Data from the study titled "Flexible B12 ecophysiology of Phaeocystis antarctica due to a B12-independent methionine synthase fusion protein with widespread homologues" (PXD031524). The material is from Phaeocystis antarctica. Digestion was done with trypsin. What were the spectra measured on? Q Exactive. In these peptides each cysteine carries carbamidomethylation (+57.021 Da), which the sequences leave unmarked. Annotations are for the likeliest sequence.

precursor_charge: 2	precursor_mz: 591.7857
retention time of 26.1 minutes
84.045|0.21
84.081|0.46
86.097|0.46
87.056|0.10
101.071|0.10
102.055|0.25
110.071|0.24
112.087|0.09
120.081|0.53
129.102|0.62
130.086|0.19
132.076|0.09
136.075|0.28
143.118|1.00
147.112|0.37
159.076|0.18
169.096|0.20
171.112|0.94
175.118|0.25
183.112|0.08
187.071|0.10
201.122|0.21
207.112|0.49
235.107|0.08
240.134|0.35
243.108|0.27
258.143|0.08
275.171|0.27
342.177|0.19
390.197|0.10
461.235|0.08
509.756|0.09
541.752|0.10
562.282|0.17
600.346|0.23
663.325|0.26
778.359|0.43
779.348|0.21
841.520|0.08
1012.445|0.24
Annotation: y1 = 147.112, y3 = 275.171, y4 = 390.197, y5 = 461.235, y6 = 562.282, y7 = 663.325, y8 = 778.359, y10 = 1012.445, b2 = 171.112, b3 = 258.143, y1-H2O = 129.102, y1-NH3 = 130.086, y2-NH3 = 201.122, b3-H2O = 240.134, a2 = 143.118, AS internal = 159.076, AD internal = 187.071, SF-CO internal = 207.112, SF internal = 235.107, imm K-NH3 = 84.081, imm F = 120.081
Peptide call: VASFDTTADGAK
Reliability: 0.99
Mods: none
Chemical formula: C50H79N13O20
Calculated monoisotopic mass: 1181.5564 Da
Error: +0.4 ppm
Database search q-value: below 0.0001
Observed mass: 1181.557 Da
Stretches of unproven order: V1-A2, G10-A11